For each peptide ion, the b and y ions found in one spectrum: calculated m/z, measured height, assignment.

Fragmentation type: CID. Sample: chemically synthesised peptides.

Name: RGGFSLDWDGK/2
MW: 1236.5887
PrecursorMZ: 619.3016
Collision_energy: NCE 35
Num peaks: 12
204.134 22 y2+
319.161 7 y3+
418.220 2 b4+
505.241 61 y4+
517.738 1 b9++
546.249 3 b10++
733.352 100 y6+
820.384 1 y7+
919.442 14 b8+
1034.469 86 b9+
1081.495 3 y10+
1091.490 14 b10+

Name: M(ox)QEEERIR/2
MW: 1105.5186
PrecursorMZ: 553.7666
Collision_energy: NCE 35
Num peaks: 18
175.119 35 y1+
276.101 25 b2+
287.177 12 y4++
288.203 25 y2+
351.698 40 y5++
405.144 32 b3+
410.169 8 b6++
416.220 18 y6++
444.304 100 y3+
466.711 2 b7++
480.249 20 y7++
534.186 40 b4+
573.347 65 y4+
663.229 27 b5+
702.389 38 y5+
819.330 18 b6+
831.432 18 y6+
932.414 73 b7+

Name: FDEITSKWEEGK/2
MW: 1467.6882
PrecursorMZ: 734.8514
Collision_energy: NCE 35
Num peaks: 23
263.103 21 b2+
333.177 10 y3+
392.145 31 b3+
462.219 8 y4+
482.740 5 y8++
505.229 9 b4+
539.282 11 y9++
603.804 87 y10++
606.277 7 b5+
648.299 36 y5+
661.799 17 b11++
693.309 3 b6+
776.394 13 y6+
821.404 4 b7+
863.426 43 y7+
964.473 100 y8+
1007.483 6 b8+
1077.557 20 y9+
1136.526 17 b9+
1206.600 7 y10+
1265.568 23 b10+
1321.627 2 y11+
1322.590 3 b11+

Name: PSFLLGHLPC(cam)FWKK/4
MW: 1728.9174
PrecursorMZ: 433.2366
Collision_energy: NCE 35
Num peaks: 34
147.113 5 y1+
185.092 9 b2+
231.147 2 y3++
256.800 3 y5+++
275.208 4 y2+
304.681 8 y4++
326.846 5 y7+++
332.160 10 b3+
372.532 48 y8+++
376.708 50 b7++
384.697 5 y5++
391.539 32 y9+++
445.245 25 b4+
461.287 19 y3+
466.929 12 y11+++
481.777 4 b9++
489.765 52 y7++
515.951 49 y12+++
528.611 12 b13+++
544.962 66 y13+++
558.329 29 b5+
561.792 10 b10++
586.805 85 y9++
608.355 13 y4+
615.350 7 b6+
635.326 4 b11++
643.347 88 y10++
699.889 100 y11++
728.366 2 b12++
752.409 13 b7+
768.386 7 y5+
773.424 2 y12++
865.493 21 b8+
978.523 3 y7+

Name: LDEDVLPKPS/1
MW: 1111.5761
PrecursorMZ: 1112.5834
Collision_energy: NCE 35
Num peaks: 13
331.198 4 y3+
358.161 1 b3+
428.250 100 y4+
541.334 1 y5+
572.256 13 b5+
640.403 2 y6+
685.340 44 b6+
755.430 1 y7+
782.393 64 b7+
884.472 5 y8+
910.488 27 b8+
999.499 2 y9+
1007.541 85 b9+

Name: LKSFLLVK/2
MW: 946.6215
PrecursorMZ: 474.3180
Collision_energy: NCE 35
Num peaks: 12
147.113 1 y1+
242.186 14 b2+
246.181 2 y2+
329.218 2 b3+
359.265 2 y3+
417.776 17 y7++
589.371 1 b5+
619.418 7 y5+
702.455 3 b6+
706.450 100 y6+
801.523 7 b7+
834.545 3 y7+